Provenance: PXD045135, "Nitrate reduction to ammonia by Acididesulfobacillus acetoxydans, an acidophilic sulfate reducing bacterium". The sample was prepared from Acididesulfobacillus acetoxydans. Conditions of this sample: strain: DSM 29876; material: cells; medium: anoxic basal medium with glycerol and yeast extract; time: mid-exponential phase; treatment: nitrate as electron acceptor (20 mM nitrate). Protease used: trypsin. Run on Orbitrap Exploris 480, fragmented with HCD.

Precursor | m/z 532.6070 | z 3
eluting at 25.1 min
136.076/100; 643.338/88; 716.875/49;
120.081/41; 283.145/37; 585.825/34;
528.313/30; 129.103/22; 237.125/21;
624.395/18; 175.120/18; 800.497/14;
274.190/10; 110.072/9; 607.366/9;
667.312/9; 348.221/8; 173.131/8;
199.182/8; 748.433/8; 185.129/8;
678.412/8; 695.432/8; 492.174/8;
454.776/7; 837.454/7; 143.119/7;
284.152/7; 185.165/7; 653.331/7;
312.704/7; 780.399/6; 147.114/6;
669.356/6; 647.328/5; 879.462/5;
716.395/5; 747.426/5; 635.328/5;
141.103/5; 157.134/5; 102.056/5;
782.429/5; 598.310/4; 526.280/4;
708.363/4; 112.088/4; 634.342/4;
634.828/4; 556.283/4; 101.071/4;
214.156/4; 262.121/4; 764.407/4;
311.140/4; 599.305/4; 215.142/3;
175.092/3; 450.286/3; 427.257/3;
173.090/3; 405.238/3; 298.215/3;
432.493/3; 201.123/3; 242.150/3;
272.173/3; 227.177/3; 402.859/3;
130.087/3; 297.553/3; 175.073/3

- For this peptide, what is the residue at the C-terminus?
  Arginine, i.e. R.

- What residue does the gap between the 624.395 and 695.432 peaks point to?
  It works out to 71.037, which fits alanine (A) (residue mass 71.037).

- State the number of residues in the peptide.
  Length: 13 residues.

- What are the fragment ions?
  175.120,y1 +R
624.395,y5
312.704,y5++
695.432,y6 +A
348.221,y6++
454.776,y8++ +NV
528.313,y9++ +F
585.825,y10++ +D
643.338,y11++ +D
716.875,y12++ +F
311.140,b2 +YF
607.366,y5-NH3
678.412,y6-NH3
634.342,y11-H2O++
634.828,y11-NH3++
708.363,y12-NH3++
283.145,a2
262.121,internal FN
450.286,internal PPVR
492.174,internal DDFN
112.088,imm(R-NH3)
120.081,imm(F)
136.076,imm(Y)
635.328,y11-NH3++ isotope

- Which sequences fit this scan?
  YFDDFNVAPPVRR
Estimated confidence: 99%

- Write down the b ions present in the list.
  b2.